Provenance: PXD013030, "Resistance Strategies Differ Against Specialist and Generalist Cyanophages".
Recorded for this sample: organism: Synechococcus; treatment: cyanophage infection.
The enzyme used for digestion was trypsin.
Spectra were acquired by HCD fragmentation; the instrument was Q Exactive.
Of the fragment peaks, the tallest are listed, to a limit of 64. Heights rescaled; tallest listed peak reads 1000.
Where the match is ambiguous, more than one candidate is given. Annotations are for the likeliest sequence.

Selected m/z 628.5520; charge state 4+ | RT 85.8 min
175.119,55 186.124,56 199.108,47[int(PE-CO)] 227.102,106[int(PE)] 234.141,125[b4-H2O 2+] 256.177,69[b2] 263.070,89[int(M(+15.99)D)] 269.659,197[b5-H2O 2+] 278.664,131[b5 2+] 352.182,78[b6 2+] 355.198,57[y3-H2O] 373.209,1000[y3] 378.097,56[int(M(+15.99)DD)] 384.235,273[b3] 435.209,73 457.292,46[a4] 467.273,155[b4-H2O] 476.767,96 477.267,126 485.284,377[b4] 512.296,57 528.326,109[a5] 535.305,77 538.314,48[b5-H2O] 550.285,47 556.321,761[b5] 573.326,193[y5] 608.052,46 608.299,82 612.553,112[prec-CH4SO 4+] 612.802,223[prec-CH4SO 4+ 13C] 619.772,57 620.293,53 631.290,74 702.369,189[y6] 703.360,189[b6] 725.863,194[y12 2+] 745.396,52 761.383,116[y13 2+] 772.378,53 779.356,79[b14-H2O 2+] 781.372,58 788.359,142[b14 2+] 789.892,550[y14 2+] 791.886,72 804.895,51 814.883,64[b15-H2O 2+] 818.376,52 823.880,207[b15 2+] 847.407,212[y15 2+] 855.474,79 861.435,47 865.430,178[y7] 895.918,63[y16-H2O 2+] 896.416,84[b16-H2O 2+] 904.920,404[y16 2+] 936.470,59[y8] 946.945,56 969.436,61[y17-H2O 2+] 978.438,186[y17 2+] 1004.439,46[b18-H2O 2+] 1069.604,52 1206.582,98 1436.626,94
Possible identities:
* RVQTAM(+15.99)DDGATRQEAYESIPEK (very strong, 99%)
Chemical formula: C103H167N31O40S; Residues the ladder does not order: R1-V2, T11-E14, S18-I19, P20-K22